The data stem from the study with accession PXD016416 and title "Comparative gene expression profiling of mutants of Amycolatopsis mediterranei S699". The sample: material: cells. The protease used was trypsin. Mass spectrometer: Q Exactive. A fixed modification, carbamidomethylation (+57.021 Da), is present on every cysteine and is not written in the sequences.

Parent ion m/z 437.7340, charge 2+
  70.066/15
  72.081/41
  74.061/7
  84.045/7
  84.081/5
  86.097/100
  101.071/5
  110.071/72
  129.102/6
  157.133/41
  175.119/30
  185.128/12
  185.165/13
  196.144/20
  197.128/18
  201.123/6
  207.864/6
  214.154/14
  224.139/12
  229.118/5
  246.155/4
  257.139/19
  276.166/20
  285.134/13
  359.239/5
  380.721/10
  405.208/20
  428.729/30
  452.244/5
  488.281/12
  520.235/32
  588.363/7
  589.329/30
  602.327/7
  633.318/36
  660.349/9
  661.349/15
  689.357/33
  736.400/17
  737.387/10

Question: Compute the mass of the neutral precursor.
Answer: First m/z − 1.00728, then × 2: 873.453 Da.

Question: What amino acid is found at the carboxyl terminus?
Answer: R (arginine).

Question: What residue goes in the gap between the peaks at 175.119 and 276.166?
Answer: A residue mass of 101.048, that of threonine (T), matches the observed gap of 101.047.

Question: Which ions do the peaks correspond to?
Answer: y1 +R 175.12 | y2 +T 276.17 | y3 +E 405.21 | y4 +D 520.24 | y5 +L 633.32 | b2-H2O 224.14 | a1 101.07 | a2 214.15 | precursor-H2O++ 428.73 | imm T 74.06 | imm E-H2O 84.05 | imm L/I 86.10

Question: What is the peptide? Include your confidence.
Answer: QLLDETR, probability 0.99